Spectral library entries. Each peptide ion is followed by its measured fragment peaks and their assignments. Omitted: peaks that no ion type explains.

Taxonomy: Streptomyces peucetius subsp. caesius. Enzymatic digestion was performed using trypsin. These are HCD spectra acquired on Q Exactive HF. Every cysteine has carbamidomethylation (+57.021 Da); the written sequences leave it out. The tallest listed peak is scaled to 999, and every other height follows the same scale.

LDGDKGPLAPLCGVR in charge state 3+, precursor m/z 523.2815
    moz:158.0928 abundance:208 id:y1-NH3
    moz:175.1190 abundance:867 id:y1
    moz:201.1231 abundance:198 id:a2
    moz:229.1190 abundance:169 id:b2
    moz:282.1814 abundance:59 id:internal-PLA
    moz:331.2085 abundance:146 id:y3
    moz:342.1706 abundance:73 id:b7++
    moz:351.1927 abundance:414 id:y6++
    moz:491.2396 abundance:648 id:y4
    moz:586.2782 abundance:63 id:b6
    moz:587.2913 abundance:67 id:y5-NH3
    moz:604.3231 abundance:414 id:y5
    moz:684.3411 abundance:82 id:y6-NH3
    moz:701.3762 abundance:999 id:y6
    moz:772.4105 abundance:187 id:y7
    moz:796.4160 abundance:90 id:b8
    moz:849.4453 abundance:62 id:b9-H2O
    moz:867.4619 abundance:125 id:b9
    moz:982.5496 abundance:185 id:y9
    moz:1039.5729 abundance:225 id:y10
Confidence in the match: confident